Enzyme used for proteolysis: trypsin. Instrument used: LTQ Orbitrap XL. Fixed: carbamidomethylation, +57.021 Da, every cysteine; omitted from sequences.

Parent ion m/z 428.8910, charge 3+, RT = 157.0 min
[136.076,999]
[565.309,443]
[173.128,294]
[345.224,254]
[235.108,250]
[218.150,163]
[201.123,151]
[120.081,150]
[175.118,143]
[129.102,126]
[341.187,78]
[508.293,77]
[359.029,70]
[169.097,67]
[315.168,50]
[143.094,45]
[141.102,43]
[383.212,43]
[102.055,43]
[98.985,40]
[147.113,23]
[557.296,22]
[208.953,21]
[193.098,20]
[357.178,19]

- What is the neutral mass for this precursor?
  That works out to 1283.651 Da: (m/z − 1.00728) × 3.

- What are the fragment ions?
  [(175.118, "y1"), (345.224, "y3"), (508.293, "y4"), (565.309, "y5"), (201.123, "b2"), (557.296, "b5"), (173.128, "a2"), (357.178, "int(LNE)"), (102.055, "immonium E"), (136.076, "immonium Y")]

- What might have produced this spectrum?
  SLLNEYGYGLR (0.99)

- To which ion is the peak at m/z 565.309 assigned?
  What appears at m/z 565.309 is y5, namely the last 5 residues (GYGLR), charge 1+.